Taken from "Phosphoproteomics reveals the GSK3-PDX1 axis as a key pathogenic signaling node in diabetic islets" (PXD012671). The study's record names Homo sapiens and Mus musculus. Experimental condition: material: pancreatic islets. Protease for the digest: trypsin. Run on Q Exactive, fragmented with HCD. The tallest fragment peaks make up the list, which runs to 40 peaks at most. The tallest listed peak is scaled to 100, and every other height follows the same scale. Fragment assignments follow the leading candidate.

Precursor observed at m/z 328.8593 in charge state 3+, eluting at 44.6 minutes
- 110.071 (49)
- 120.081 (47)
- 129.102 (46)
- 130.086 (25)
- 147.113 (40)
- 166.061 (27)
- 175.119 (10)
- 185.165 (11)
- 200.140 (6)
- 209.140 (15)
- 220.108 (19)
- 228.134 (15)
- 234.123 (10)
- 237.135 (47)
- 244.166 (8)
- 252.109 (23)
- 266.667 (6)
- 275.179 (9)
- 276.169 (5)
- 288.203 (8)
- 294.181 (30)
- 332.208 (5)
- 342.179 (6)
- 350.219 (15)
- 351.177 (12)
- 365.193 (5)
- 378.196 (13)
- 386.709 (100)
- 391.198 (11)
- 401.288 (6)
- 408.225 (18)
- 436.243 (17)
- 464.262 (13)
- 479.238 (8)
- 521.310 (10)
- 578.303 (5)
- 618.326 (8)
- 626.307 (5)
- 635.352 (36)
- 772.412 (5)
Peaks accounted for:
  386.709 y6++
  110.071 Imm-H
  237.135 int(VH)
  120.081 Imm-F
  129.102 y1-H2O
  147.113 y1
  635.352 y5
  294.181 y2
  130.086 y1-NH3
  252.109 int(HN)
  408.225 y3
  436.243 y7++
  350.219 b3
  209.140 int(VH-CO)
  228.134 int(NL)
  378.196 y6-NH3++
  464.262 b4
  351.177 int(VHN)
  185.165 a2
  391.198 y3-NH3
  521.310 y4
  618.326 y5-NH3
  479.238 int(HNLN)
  342.179 int(NLN)
  200.140 int(NL-CO)
  365.193 int(HNL)
  332.208 b3-H2O
  772.412 y6
  276.169 y2-H2O
Rank 1: LVHNLNFK (0.99)
Mods: none
Molecular formula: C46H73N13O11
Calculated monoisotopic mass: 983.5553 Da
Intensity explained: 85%
Protein: N-sulphoglucosamine sulphohydrolase (SGSH, P51688)
Location: 386-393
Species: Homo sapiens
Neutral mass: 983.556 Da
Order taken from the database: none